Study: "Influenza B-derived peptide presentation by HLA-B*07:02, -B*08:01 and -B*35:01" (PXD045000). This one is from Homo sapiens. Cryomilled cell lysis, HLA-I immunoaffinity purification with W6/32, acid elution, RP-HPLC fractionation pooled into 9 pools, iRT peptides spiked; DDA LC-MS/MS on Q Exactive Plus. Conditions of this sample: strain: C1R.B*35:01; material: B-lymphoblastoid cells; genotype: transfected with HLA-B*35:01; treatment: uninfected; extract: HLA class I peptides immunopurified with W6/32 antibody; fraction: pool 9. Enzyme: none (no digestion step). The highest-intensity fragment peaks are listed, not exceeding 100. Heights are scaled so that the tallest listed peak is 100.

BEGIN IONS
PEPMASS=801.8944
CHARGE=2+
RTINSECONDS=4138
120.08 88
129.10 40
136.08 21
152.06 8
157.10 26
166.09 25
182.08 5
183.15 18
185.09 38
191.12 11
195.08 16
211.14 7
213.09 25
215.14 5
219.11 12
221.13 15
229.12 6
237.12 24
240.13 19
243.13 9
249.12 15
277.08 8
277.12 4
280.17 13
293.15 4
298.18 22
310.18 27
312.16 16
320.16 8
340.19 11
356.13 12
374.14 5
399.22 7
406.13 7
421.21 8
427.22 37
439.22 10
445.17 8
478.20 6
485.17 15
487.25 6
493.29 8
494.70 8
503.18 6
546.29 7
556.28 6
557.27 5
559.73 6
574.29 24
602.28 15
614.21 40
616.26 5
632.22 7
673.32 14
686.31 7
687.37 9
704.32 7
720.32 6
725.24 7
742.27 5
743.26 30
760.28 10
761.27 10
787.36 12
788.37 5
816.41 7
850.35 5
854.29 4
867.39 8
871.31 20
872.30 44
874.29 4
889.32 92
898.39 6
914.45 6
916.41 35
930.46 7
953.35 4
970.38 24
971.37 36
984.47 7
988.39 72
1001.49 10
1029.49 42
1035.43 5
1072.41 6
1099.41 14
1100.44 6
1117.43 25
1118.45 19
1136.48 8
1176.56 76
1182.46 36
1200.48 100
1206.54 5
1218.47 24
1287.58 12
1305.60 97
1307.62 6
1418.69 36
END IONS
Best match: SPIEFLENAYEKY, 99%
PTMs: none
Formula: C75H107N15O24
Theoretical neutral mass: 1601.7613 Da
Precursor error: +8.0 ppm
Bonds covered: 11 of 12
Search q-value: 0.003
Organism: Homo sapiens
Peak annotations:
y(1) 182.08
y(2) 310.18
y(3) 439.22
y(4) 602.28
y(5) 673.32
y(6) 787.36
y(7) 916.41
y(8) 1029.49
y(9) 1176.56
y(10) 1305.60
y(11) 1418.69
b(2) 185.09
b(3) 298.18
b(4) 427.22
b(5) 574.29
b(6) 687.37
b(7) 816.41
b(8) 930.46
b(9) 1001.49
y(2)-17 293.15
y(3)-18 421.21
y(7)-18 898.39
y(10)-18 1287.58
b(3)-18 280.17
b(5)-18 556.28
b(9)-17 984.47
a(2) 157.10
a(4) 399.22
a(5) 546.29
int PIE 340.19
int ENAY 478.20
int PIEF 487.25
imm Y 136.08